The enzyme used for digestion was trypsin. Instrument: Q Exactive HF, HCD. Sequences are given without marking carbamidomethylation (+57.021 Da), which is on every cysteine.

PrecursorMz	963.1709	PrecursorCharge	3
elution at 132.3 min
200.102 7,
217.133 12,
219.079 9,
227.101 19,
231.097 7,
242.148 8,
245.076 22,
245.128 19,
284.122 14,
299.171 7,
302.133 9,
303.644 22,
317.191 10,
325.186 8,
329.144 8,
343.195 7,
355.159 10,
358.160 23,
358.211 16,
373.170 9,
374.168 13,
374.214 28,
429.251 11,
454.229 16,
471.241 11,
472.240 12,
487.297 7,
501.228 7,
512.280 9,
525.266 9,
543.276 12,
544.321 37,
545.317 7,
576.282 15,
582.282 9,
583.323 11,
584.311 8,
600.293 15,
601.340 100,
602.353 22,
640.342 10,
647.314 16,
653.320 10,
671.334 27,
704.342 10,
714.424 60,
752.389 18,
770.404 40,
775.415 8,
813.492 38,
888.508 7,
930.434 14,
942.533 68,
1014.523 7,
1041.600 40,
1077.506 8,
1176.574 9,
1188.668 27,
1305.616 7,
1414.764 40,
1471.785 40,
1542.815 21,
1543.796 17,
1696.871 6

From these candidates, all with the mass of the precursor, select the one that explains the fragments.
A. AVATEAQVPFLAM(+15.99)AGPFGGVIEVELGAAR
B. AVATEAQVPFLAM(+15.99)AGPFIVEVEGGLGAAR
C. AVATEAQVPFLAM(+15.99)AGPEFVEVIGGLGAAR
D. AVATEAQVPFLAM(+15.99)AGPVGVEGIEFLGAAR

Result: C, AVATEAQVPFLAM(+15.99)AGPEFVEVIGGLGAAR. Number of matched b and y ions: 14 for A, 15 for B, 20 for C and 13 for D.

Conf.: 99%
Identified fragments:
  601.340 y7
  942.533 y10
  714.424 y8
  1414.764 y14
  1471.785 y15
  770.404 b8
  1041.600 y11
  813.492 y9
  544.321 y6
  374.214 y4
  671.334 b7
  1188.668 y12
  1542.815 y16
  245.128 int PF
  227.101 int PE
  752.389 b8-H2O
  358.211 int PFL
  454.229 b5-H2O
  576.282 int PFLAM(+15.99)
  284.122 int GPE
  374.168 int PEF
  217.133 int PF-CO
  472.240 b5
  543.276 b6
  429.251 int PFLA
  653.320 b7-H2O
  355.159 int AGPE
  317.191 y3
  219.079 int AM(+15.99)
  302.133 int ATE
  525.266 b6-H2O
  373.170 int ATEA
  242.148 b3
  584.311 y7-NH3
  329.144 int EAQ
  325.186 b4-H2O
  1014.523 b10
  200.102 int AQ
  343.195 b4
  299.171 int AQV
  487.297 y5
  231.097 int TE